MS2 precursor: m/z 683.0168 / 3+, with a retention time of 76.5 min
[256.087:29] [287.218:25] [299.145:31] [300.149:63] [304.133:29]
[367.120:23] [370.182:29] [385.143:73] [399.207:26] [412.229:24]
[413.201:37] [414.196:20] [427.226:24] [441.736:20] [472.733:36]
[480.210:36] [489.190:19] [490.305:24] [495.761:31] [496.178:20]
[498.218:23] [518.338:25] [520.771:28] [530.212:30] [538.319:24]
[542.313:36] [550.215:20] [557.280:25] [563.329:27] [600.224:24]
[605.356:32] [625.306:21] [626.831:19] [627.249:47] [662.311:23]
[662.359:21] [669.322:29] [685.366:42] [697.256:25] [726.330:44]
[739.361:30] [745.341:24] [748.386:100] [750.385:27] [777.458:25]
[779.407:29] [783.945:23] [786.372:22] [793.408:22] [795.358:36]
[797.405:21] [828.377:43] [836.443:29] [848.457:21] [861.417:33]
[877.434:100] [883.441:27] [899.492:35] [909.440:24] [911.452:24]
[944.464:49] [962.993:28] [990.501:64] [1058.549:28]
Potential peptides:
1. EGESIEVSLLLEGESQSLK, 60%
Measured neutral mass: 2046.029 Da
Marked peaks: 877.434 (y8); 748.386 (y7); 385.143 (b4-H2O); 944.464 (b9); 726.330 (b7-H2O); 495.761 (y9++); 498.218 (b5-H2O)

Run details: The biological source of the sample is Flavobacterium johnsoniae. Experimental condition: medium: CYE medium. Protein digestion was performed with trypsin. Acquisition was done on timsTOF Pro.